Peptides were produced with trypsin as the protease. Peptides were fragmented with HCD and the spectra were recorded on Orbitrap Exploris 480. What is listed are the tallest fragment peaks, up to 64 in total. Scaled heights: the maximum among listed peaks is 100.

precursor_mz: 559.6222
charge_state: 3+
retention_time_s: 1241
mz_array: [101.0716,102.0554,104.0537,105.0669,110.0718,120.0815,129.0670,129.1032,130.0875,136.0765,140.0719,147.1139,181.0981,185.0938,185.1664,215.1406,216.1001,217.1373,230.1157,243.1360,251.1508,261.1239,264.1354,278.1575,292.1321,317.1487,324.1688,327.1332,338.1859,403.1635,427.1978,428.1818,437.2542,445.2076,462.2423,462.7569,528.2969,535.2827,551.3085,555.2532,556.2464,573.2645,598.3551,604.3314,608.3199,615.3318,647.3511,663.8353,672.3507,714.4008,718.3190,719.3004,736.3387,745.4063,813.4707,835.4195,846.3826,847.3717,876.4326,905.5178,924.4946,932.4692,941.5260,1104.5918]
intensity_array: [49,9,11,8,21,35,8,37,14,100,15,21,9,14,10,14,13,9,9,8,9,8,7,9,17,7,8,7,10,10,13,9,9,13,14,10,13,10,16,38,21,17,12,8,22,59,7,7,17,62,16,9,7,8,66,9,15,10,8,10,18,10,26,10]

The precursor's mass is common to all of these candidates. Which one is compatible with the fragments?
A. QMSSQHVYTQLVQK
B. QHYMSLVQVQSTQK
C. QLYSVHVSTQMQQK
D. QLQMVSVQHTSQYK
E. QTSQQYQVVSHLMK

Answer: E
Matched b and y ion counts: 1 for A, 1 for B, 1 for C, 1 for D and 13 for E.

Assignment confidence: 0.99
Explained peaks: 101.0716 -> a1; 104.0537 -> M immonium; 110.0718 -> H immonium; 129.1032 -> y1-H2O; 130.0875 -> y1-NH3; 136.0765 -> Y immonium; 147.1139 -> y1; 216.1001 -> SQ internal; 230.1157 -> b2; 251.1508 -> HL internal; 261.1239 -> y2-NH3; 264.1354 -> QY-CO internal; 278.1575 -> y2; 292.1321 -> QY internal; 317.1487 -> b3; 324.1688 -> VSH internal; 338.1859 -> SHL internal; 427.1978 -> b4-H2O; 428.1818 -> b4-NH3; 437.2542 -> VSHL internal; 445.2076 -> b4; 462.7569 -> y8-NH3²⁺; 528.2969 -> y4; 555.2532 -> b5-H2O; 556.2464 -> b5-NH3; 573.2645 -> b5; 608.3199 -> y10-NH3²⁺; 615.3318 -> y5; 672.3507 -> y11-NH3²⁺; 714.4008 -> y6; 718.3190 -> b6-H2O; 719.3004 -> b6-NH3; 736.3387 -> b6; 813.4707 -> y7; 846.3826 -> b7-H2O; 847.3717 -> b7-NH3; 924.4946 -> y8-NH3; 941.5260 -> y8; 1104.5918 -> y9